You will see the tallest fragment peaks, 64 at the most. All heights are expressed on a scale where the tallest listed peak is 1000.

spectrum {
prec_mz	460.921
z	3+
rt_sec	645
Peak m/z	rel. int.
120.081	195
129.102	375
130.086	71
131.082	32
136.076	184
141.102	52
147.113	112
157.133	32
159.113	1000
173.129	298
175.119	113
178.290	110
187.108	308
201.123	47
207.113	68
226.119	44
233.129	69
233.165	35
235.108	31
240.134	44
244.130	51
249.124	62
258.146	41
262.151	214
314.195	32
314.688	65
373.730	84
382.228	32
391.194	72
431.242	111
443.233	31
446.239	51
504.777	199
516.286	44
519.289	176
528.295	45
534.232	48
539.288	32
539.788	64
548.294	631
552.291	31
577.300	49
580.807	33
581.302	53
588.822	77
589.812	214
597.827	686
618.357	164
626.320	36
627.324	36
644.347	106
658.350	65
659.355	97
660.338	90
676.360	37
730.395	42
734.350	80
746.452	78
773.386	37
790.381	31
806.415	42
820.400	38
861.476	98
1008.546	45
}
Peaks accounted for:
  159.11 a2
  597.83 y10^2
  548.29 y9^2
  187.11 b2
  262.15 y2
  504.78 y8^2
  120.08 imm F
  519.29 y4
  618.36 y5
  175.12 y1
  431.24 y7^2
  861.48 y7
  373.73 y6^2
  746.45 y6
  588.82 y10-18^2
  391.19 y3
  207.11 SF-28 internal
  244.13 DK internal
  1008.55 y8
  240.13 KE-18 internal
  258.15 KE internal
  539.29 y9-18^2
  235.11 SF internal
What it could be: {"SVVSFDKVKESR": "confident"}
Mods: none
Share of listed intensity explained: 60%
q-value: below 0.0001
Source protein: Scaffold attachment factor B1 (Safb, D3YXK2)
Location: 623-634
Measured neutral mass: 1379.741 Da

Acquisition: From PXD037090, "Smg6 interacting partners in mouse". Sample: Mus musculus. Sample details: material: chromatoid body from testis; genotype: Smg6 germ-cell conditional knockout (Ngn3-Cre); extract: DDX4 immunoprecipitation (chromatoid body isolation). Enzyme used for proteolysis: trypsin. Setup: LTQ Orbitrap Elite, HCD.